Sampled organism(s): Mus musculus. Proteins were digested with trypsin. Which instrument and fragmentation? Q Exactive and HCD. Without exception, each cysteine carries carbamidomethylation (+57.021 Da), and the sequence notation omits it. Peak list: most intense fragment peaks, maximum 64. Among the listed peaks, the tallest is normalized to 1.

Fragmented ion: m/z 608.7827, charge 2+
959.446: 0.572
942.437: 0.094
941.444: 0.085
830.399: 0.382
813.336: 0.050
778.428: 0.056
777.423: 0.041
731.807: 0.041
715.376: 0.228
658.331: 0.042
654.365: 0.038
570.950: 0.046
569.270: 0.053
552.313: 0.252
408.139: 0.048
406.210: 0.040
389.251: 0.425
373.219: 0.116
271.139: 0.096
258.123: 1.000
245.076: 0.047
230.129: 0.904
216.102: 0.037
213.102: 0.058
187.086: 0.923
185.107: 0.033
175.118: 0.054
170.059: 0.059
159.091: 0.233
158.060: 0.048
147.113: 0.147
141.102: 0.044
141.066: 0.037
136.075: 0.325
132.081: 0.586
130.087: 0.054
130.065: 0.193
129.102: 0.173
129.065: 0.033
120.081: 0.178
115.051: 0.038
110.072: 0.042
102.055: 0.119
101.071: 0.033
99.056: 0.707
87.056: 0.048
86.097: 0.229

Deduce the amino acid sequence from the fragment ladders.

The precursor has m/z 608.7827 and charge 2+, which gives a neutral mass of 1215.551 Da.

In the y series, reading runs from the C-terminus and begins at water plus a proton (19.018):
y1 147.113: +128.095 = K
y? 389.251: +242.138 = perhaps E + L/I, or K + N (order unknown)
y? 552.313: +163.062 = Y
y? 715.376: +163.063 = Y
y? 830.399: +115.023 = D
y? 959.446: +129.047 = E
Last y -> MH+ (whole peptide): 257.11 = perhaps A + W, or E + Q (order unknown)

Result: [gap 257.11]EDYY[gap 242.138]K, incomplete where a mass is shown.

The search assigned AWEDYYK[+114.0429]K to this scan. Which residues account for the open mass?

AW accounts for the 257.11 gap (calc. 257.116).
K[+114.0429] accounts for the 242.138 gap (calc. 242.138).
Peptide mass: 1215.556 Da (calculated).

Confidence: 0.99
Matched peaks: immonium E at 102.055; y1-H2O at 129.102; y1-NH3 at 130.087; immonium Y at 136.075; y1 at 147.113; immonium W at 159.091; a2 at 230.129; internal ED at 245.076; b2 at 258.123; y2 at 389.251; internal YK[+114.0429] at 406.210; internal EDY at 408.139; y3 at 552.313; internal YYK[+114.0429] at 569.270; y4 at 715.376; y5 at 830.399; y6 at 959.446